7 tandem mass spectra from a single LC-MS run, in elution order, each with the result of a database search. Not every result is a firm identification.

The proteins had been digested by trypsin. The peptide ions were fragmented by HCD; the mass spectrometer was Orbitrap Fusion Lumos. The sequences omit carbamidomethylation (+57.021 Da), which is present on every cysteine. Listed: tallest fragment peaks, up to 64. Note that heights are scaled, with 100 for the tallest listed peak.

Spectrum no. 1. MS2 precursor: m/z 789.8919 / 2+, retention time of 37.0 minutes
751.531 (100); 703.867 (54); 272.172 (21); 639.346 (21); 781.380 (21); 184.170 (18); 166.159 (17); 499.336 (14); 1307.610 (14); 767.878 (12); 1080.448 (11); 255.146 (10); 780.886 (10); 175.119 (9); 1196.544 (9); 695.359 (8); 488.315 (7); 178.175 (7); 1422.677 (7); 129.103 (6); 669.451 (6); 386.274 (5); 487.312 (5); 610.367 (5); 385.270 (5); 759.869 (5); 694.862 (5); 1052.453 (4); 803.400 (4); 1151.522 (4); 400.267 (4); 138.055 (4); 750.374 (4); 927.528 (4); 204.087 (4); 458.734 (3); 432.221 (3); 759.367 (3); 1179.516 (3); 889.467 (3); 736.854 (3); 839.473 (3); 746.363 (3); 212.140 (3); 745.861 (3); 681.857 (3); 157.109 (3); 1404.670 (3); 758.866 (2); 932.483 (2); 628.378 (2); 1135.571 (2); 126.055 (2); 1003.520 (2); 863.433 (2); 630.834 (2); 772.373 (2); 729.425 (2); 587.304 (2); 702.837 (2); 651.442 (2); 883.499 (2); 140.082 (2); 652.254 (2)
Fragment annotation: 175.119 -> y1+ +R | 272.172 -> y2+ +P | 400.267 -> y3+ +K | 499.336 -> y4+ +V | 628.378 -> y5+ +E | 729.425 -> y6+ +T | 927.528 -> y8+ +PT | 703.867 -> y13++ | 652.254 -> b7+ | 1080.448 -> b11+ | 1179.516 -> b12+ +V | 1307.610 -> b13+ +K | 1404.670 -> b14+ +P | 702.837 -> b14++ | 157.109 -> y1-H2O+ | 255.146 -> y2-NH3+ | 610.367 -> y5-H2O+ | 694.862 -> y13-H2O++ | 695.359 -> y13-NH3++ | 1052.453 -> a11+ | 1151.522 -> a12+ | 780.886 -> parent-H2O++ | 781.380 -> parent-NH3++
Call: GDESGLAPTTEVKPR + a sodium ion in place of a proton (+21.982 Da) (site open)
Chance of being right: 0.90

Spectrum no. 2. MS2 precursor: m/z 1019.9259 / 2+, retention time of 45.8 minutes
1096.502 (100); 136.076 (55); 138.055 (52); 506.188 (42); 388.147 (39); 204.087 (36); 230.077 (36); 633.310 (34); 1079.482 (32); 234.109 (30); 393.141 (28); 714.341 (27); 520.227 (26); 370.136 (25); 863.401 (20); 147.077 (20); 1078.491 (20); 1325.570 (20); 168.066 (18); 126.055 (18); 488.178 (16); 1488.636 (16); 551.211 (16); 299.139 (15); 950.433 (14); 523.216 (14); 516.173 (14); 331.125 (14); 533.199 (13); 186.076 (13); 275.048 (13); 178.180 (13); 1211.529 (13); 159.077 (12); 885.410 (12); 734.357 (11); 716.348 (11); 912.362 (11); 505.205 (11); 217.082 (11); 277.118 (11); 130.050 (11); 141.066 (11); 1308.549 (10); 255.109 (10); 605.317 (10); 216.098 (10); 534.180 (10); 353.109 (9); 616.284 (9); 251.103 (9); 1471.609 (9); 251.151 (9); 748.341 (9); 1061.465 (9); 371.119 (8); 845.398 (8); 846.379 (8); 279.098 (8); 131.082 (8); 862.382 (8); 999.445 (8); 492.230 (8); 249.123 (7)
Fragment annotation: 147.077 -> y1+ +Q | 234.109 -> y2+ +S | 714.341 -> y6+ | 885.410 -> y8+ +GN | 999.445 -> y9+ +N | 1096.502 -> y10+ +P | 1211.529 -> y11+ +D | 1325.570 -> y12+ +N | 1488.636 -> y13+ +Y | 159.077 -> b2+ +GT | 388.147 -> b4+ +ND | 551.211 -> b5+ +Y | 130.050 -> y1-NH3+ | 216.098 -> y2-H2O+ | 217.082 -> y2-NH3+ | 1078.491 -> y10-H2O+ | 1079.482 -> y10-NH3+ | 1308.549 -> y12-NH3+ | 1471.609 -> y13-NH3+ | 141.066 -> b2-H2O+ | 255.109 -> b3-H2O+ | 370.136 -> b4-H2O+ | 371.119 -> b4-NH3+ | 533.199 -> b5-H2O+ | 534.180 -> b5-NH3+ | 131.082 -> a2+ | 523.216 -> a5+ | 230.077 -> internal ND | 251.103 -> internal DY-CO | 251.151 -> internal HL | 279.098 -> internal DY | 331.125 -> internal TND | 393.141 -> internal NDY | 520.227 -> internal PNGNH | 633.310 -> internal PNGNHL | 136.076 -> imm(Y)
Call: GTNDYYNDPNGNHLTESQ
Chance of being right: 0.99

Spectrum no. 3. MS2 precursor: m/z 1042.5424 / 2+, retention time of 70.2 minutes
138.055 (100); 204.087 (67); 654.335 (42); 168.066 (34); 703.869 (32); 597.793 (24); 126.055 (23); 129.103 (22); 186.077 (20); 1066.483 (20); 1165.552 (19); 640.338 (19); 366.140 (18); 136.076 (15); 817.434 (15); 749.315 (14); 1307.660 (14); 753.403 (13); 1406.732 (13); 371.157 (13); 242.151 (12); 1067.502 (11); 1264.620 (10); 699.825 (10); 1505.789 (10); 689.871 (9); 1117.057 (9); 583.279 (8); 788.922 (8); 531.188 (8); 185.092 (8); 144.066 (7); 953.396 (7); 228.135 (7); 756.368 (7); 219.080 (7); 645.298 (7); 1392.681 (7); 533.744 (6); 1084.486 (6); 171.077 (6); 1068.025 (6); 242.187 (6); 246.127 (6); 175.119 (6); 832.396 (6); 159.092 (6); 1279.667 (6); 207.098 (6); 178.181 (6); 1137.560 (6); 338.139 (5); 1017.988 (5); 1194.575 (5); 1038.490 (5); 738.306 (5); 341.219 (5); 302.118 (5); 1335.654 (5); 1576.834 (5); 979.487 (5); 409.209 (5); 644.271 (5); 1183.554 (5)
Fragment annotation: 207.098 -> y2+ +ST | 338.139 -> y3+ +M | 242.187 -> b2+ +KL | 979.487 -> b9+ | 1137.560 -> b11+ +SA | 1194.575 -> b12+ +G | 597.793 -> b12++ | 1307.660 -> b13+ +L | 654.335 -> b13++ | 1406.732 -> b14+ +V | 703.869 -> b14++ | 1505.789 -> b15+ +V | 753.403 -> b15++ | 1576.834 -> b16+ +A | 788.922 -> b16++ | 817.434 -> b17++ +G | 1279.667 -> a13+ | 228.135 -> internal VAG | 242.151 -> internal AGL | 341.219 -> internal AGLV
Call: KLPETGTHDSAGLVVAGLMST
Chance of being right: 0.99

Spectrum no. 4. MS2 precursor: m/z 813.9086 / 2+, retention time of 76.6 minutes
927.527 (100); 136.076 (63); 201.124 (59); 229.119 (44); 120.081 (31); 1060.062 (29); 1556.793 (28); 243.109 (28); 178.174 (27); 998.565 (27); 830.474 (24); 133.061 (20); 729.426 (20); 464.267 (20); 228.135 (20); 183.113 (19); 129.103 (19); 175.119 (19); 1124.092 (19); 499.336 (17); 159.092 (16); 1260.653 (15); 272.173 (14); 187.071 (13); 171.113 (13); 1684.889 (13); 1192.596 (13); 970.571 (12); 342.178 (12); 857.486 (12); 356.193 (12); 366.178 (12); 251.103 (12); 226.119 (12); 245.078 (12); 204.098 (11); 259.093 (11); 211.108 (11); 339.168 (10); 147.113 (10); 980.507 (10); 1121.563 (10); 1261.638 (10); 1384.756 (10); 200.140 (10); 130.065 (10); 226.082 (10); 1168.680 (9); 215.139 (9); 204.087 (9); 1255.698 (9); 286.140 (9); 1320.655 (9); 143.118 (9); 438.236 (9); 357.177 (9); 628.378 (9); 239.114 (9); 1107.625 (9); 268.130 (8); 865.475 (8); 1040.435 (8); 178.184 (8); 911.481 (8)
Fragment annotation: 133.061 -> y1+ +N | 204.098 -> y2+ +A | 1260.653 -> b11+ | 187.071 -> y2-NH3+ | 998.565 -> b9-H2O+ | 120.081 -> imm(F) | 136.076 -> imm(Y)
Call: KTEIFNIGLDEYAN
Chance of being right: 0.60

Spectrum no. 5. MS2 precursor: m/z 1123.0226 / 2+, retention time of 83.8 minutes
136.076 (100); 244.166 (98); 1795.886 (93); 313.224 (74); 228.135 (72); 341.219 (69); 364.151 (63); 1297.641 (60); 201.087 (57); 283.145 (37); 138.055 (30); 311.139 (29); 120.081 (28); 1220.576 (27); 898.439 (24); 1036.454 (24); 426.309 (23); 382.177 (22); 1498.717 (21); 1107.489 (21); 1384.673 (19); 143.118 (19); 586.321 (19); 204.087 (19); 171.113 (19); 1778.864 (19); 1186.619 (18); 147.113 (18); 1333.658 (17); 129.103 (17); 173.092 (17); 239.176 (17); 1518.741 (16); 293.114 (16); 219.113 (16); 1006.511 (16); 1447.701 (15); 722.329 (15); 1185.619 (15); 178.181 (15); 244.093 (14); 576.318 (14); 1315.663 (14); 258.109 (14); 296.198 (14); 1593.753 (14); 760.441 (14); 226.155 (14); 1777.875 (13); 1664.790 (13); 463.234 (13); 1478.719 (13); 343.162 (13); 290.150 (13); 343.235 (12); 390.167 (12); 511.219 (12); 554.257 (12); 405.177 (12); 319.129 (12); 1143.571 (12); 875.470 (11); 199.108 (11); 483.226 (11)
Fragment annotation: 147.113 -> y1+ +K | 244.166 -> y2+ +P | 343.235 -> y3+ +V | 586.321 -> y5+ +NE | 1185.619 -> y11+ | 201.087 -> b2+ +AE | 364.151 -> b3+ +Y | 511.219 -> b4+ +F | 129.103 -> y1-H2O+ | 226.155 -> y2-H2O+ | 1297.641 -> y12-NH3+ | 173.092 -> a2+ | 483.226 -> a4+ | 258.109 -> internal AAD | 290.150 -> internal FAA | 343.162 -> internal NEV | 382.177 -> internal YFA | 405.177 -> internal FAAD | 120.081 -> imm(F) | 136.076 -> imm(Y) | 1186.619 -> y11+ M+1
Call: AEYFAADYESAEQALNEVPK
Chance of being right: 0.90

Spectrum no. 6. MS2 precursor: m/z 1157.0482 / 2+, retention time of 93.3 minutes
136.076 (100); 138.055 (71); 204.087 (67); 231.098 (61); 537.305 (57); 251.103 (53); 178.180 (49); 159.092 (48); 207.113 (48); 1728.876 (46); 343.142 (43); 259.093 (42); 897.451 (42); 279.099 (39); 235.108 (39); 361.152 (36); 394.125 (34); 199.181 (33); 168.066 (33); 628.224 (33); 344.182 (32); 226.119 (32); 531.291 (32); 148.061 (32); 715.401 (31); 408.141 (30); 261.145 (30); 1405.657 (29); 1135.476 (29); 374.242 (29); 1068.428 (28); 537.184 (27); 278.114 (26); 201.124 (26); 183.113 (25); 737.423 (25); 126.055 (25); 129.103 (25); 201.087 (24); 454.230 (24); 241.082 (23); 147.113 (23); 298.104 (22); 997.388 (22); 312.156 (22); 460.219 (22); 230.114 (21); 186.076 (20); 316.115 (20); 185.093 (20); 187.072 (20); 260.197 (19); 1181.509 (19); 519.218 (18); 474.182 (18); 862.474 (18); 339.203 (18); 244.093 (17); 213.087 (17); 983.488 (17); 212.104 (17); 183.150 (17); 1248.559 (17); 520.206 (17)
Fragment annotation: 148.061 -> y1+ +E | 261.145 -> y2+ +I | 235.108 -> b2+ +AY | 628.224 -> b5+ +YDD | 997.388 -> b9+ | 1068.428 -> b10+ +A | 1181.509 -> b11+ +L | 207.113 -> a2+ | 136.076 -> imm(Y)
Call: AYYDDPNGTALTQAEVTELIE
Chance of being right: 0.90

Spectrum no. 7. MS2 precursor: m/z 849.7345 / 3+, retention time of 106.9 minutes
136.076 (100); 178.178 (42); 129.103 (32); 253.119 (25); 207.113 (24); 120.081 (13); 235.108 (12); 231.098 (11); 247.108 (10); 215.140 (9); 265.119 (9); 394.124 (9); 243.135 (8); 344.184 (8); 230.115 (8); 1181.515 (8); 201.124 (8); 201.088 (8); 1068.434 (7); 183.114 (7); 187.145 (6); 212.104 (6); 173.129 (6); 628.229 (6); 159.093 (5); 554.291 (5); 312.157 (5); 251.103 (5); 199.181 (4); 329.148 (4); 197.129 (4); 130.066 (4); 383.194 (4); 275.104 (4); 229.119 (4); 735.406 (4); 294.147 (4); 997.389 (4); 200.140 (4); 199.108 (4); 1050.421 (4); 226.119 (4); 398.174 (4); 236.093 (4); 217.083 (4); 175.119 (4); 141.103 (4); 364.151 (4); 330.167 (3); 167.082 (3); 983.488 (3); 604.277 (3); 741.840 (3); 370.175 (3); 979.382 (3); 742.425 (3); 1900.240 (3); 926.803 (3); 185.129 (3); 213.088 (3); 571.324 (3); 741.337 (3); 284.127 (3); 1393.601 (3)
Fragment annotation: 253.119 -> y2+ +YA | 235.108 -> b2+ +AY | 398.174 -> b3+ +Y | 628.229 -> b5+ +DD | 997.389 -> b9+ | 1068.434 -> b10+ +A | 1181.515 -> b11+ +L | 364.151 -> y3-H2O+ | 979.382 -> b9-H2O+ | 1050.421 -> b10-H2O+ | 1393.601 -> b13-NH3+ | 207.113 -> a2+ | 370.175 -> a3+ | 212.104 -> internal GTA-H2O | 230.115 -> internal GTA | 312.157 -> internal EVT-H2O | 329.148 -> internal QAE | 330.167 -> internal EVT | 344.184 -> internal TEL | 394.124 -> internal YDD | 136.076 -> imm(Y)
Call: AYYDDPNGTALTQAEVTELIEYA
Chance of being right: 0.90